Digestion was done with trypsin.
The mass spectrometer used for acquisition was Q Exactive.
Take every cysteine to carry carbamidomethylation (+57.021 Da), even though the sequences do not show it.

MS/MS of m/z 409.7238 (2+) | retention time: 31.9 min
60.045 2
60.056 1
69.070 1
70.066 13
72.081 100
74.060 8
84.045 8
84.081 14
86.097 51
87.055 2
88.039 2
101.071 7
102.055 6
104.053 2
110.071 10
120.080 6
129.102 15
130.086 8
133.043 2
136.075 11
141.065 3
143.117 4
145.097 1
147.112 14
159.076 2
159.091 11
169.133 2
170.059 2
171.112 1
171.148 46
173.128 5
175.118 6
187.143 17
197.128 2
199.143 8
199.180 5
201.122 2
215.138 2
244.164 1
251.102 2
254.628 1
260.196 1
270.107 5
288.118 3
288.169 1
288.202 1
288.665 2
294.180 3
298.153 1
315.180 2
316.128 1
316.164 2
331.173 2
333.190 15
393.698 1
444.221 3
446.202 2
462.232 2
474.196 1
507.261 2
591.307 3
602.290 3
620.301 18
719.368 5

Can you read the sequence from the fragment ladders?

With m/z 409.7238 and charge 2+, the precursor has a neutral mass of 817.433 Da.

y ladder from the C-terminus, baseline water + proton = 19.018:
y1 147.112: +128.094 = K
y2 333.190: +186.078 = W
y3 462.232: +129.042 = E
y5 620.301: +158.069 = tentatively A + S, or G + T, order unknown
y6 719.368: +99.067 = V
Beyond the last y ion, up to the whole peptide (MH+): 99.07 = V

These singly charged ions give only part of the sequence: VV[158.069 Da]EWK.

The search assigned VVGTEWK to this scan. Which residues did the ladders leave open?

- GT: calculated 158.069, observed 158.069
The peptide's calculated mass is 817.433 Da.

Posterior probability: 0.99
Assignments:
mz,ion
147.112,y1
333.190,y2
462.232,y3
620.301,y5
719.368,y6
199.143,b2
129.102,y1-H2O
130.086,y1-NH3
315.180,y2-H2O
316.164,y2-NH3
444.221,y3-H2O
602.290,y5-H2O
171.148,a2
141.065,internal-GT-H2O
159.076,internal-GT
270.107,internal-GTE-H2O
288.118,internal-GTE
316.128,internal-EW
474.196,internal-GTEW
72.081,imm(V)
74.060,imm(T)
84.045,imm(E-H2O)
84.081,imm(K-NH3)
102.055,imm(E)
159.091,imm(W)